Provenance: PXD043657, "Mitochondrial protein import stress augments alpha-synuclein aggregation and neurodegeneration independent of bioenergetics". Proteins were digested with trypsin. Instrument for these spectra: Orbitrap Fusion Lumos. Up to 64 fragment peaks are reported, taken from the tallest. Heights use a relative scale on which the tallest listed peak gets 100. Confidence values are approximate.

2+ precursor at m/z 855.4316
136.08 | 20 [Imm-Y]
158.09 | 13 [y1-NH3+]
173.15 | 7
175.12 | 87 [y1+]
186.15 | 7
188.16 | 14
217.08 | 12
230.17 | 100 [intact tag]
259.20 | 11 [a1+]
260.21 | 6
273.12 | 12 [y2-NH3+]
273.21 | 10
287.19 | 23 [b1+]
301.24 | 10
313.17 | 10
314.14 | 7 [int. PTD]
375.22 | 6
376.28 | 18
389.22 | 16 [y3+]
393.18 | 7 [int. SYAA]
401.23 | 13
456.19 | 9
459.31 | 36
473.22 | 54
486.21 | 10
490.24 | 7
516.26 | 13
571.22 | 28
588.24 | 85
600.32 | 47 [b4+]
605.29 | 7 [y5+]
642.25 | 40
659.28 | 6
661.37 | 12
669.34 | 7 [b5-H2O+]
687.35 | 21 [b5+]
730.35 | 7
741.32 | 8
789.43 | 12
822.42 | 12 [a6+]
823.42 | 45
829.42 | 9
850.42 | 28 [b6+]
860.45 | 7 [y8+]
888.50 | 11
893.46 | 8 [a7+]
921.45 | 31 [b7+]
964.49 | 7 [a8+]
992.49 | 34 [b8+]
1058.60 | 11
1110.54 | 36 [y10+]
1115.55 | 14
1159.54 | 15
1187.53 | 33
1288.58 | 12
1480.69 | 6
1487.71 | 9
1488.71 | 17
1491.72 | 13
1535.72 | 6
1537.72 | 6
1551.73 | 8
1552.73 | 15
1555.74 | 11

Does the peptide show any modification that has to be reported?
Yes. What should be reported: a TMT 6/10/11-plex tag on the N-terminus.

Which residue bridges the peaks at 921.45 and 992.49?
The difference is 71.04, which corresponds to alanine (A), residue mass 71.04.

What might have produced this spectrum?
#1 [+229.1629]-GPTDSYAAISEVDR (almost certain, 99%)